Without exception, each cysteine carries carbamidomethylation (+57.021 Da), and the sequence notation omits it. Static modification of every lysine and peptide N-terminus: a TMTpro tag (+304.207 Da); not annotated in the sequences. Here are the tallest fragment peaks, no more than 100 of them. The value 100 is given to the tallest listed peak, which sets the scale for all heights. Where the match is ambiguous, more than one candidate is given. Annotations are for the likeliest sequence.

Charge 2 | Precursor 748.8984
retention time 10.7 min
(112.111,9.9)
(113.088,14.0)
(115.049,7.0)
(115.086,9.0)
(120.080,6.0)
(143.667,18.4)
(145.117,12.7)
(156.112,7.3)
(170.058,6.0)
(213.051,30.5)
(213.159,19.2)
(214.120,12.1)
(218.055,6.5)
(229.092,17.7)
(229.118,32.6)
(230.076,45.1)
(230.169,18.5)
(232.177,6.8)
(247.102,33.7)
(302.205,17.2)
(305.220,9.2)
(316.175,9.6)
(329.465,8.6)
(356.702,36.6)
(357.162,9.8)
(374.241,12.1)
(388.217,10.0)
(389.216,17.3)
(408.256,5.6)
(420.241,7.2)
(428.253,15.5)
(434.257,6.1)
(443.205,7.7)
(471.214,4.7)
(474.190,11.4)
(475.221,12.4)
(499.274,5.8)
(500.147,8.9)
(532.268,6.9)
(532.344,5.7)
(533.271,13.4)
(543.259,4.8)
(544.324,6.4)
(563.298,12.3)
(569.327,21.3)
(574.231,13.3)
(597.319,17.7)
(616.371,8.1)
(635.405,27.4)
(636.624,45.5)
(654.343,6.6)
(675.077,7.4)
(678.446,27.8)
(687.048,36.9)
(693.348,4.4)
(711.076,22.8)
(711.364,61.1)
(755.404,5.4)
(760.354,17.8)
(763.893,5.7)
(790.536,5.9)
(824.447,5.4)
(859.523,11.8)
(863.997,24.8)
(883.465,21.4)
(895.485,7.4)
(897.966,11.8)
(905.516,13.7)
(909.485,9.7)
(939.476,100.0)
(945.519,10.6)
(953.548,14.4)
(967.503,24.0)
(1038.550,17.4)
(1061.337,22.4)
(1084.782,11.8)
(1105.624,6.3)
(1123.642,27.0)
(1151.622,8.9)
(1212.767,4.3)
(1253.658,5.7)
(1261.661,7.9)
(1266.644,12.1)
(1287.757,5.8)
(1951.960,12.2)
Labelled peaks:
mz,ion
247.102,y2
434.257,b1
597.319,b2
654.343,b3
711.364,b4
824.447,b5
939.476,b6
1038.550,b7
1151.622,b8
115.049,y1-H2O
229.092,y2-H2O
230.076,y2-NH3
883.465,y9-NH3
693.348,b4-H2O
569.327,a2
Putative peptide: EYGGLDVLVNN
Confidence: 0.99
Mods: only the fixed ones
Molecular formula: C60[13C]7H106N14[15N]2O22
Calculated mass: 1495.7843 Da
Precursor mass error: -1.4 ppm
Bonds covered: 9 of 10
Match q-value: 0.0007
Source protein: Carbonyl reductase [NADPH] 1 (CBR1, P16152)
Protein positions: 80-90
Residues whose order the peaks leave open: none

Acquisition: The sample comes from Homo sapiens. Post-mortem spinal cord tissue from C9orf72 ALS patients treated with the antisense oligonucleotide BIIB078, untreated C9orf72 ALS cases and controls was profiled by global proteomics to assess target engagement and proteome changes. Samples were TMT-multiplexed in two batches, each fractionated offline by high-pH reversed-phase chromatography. Experimental condition: run type: fraction series; material: spinal cord tissue; extract: high-pH reversed-phase peptide fraction; fraction: 62. The digest was prepared with trypsin. Recorded with HCD fragmentation (instrument: Orbitrap Astral).